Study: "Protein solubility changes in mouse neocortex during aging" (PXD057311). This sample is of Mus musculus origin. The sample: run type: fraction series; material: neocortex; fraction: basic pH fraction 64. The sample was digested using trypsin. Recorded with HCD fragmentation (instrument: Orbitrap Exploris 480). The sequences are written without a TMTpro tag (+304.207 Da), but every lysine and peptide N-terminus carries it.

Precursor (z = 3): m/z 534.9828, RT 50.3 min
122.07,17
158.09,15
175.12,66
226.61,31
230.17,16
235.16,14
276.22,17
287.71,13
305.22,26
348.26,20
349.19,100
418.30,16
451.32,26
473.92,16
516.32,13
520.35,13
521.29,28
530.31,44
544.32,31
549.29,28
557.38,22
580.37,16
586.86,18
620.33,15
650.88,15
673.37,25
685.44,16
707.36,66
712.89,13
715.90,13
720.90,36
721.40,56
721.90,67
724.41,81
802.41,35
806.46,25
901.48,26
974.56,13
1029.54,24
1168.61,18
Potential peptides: {"LRQVEELQQR": 0.99}
Formula: C62[13C]7H120N20[15N]2O21 | Calculated mass: 1601.9174 Da | Precursor mass error: +5.7 ppm | Share of listed intensity explained: 36% | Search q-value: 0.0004 | Precursor neutral mass: 1601.927 Da
Annotation: y1-NH3 158.09 | y1 175.12 | b2^2+ 287.71 | intact tag 305.22 | b1 418.30 | b6^2+ 530.31 | y4 544.32 | b2-NH3 557.38 | b7^2+ 586.86 | b8^2+ 650.88 | y5 673.37 | b3-NH3 685.44 | y6 802.41 | y7 901.48 | y8 1029.54 | y9-NH3 1168.61